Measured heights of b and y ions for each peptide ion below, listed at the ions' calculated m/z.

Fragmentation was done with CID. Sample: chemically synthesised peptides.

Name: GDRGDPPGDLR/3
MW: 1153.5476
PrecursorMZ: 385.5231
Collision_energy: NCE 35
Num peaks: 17
173.06 1 b2
175.12 2 y1
251.11 23 b5++
279.16 23 y5++
288.20 20 y2
299.63 85 b6++
327.68 100 y6++
348.16 55 b7++
376.67 10 b8++
403.23 5 y3
434.18 10 b9++
460.25 47 y4
491.76 3 y9++
501.21 52 b5
557.30 48 y5
598.26 15 b6
654.36 11 y6

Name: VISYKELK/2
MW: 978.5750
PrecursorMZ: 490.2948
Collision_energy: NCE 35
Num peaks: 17
147.11 2 y1
213.16 17 b2
260.20 10 y2
300.19 3 b3
360.70 1 b6++
384.22 21 y6++
389.24 3 y3
417.24 1 b7++
440.76 15 y7++
463.26 4 b4
517.33 5 y4
591.35 2 b5
680.40 7 y5
720.39 13 b6
767.43 100 y6
833.48 7 b7
880.51 3 y7

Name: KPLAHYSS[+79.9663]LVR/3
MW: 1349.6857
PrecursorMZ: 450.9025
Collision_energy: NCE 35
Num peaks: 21
175.12 6 y1
226.15 3 b2
274.19 7 y2
339.24 1 b3
355.70 8 b6++
387.27 8 y3
399.22 2 b7++
402.69 17 y6++
410.28 3 b4
471.22 5 y7++
482.72 1 b8++
506.73 7 y8++
539.26 3 b9++
547.34 13 b5
554.27 5 y4
563.28 80 y9++
588.79 2 b10++
611.80 100 y10++
641.30 5 y5
804.37 2 y6
1012.46 1 y8